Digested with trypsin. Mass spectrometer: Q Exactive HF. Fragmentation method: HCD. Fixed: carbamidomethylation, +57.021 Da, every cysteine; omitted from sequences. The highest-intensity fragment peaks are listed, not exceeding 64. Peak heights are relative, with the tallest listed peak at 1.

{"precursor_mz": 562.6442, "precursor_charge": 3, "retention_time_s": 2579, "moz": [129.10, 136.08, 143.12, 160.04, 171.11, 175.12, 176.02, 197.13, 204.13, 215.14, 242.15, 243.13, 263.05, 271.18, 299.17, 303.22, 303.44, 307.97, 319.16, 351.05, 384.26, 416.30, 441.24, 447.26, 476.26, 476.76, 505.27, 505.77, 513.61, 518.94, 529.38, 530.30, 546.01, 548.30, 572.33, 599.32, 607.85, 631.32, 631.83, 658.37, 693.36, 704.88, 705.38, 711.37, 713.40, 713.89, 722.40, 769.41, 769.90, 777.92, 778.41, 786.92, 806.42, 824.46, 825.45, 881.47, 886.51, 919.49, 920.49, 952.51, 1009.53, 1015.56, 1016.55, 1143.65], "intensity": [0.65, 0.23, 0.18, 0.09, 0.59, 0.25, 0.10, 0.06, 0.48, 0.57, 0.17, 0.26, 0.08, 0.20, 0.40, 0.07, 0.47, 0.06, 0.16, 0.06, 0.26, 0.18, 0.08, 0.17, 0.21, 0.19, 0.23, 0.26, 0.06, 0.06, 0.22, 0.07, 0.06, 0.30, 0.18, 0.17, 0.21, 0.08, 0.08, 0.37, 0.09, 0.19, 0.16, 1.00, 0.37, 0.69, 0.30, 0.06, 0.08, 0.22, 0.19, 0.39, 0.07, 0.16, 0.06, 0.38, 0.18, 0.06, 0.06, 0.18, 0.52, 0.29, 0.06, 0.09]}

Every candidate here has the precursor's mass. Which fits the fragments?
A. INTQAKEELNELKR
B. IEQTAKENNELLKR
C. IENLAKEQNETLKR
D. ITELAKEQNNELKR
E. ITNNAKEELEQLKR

Candidate B: IEQTAKENNELLKR. Per candidate, the matched b and y ions number 4 for A, 13 for B, 6 for C, 5 for D and 5 for E.

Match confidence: secure, 99%
Peak identities: {"y1": 175.12, "a2": 215.14, "b2": 243.13, "y2": 303.22, "y3": 416.30, "y4": 529.38, "y9^2": 572.33, "y10^2": 607.85, "y11^2": 658.37, "y12-18^2": 713.40, "y12-17^2": 713.89, "y12^2": 722.40, "y13-18^2": 777.92, "y13-17^2": 778.41, "y13^2": 786.92, "y7": 886.51, "y8": 1015.56, "y9": 1143.65}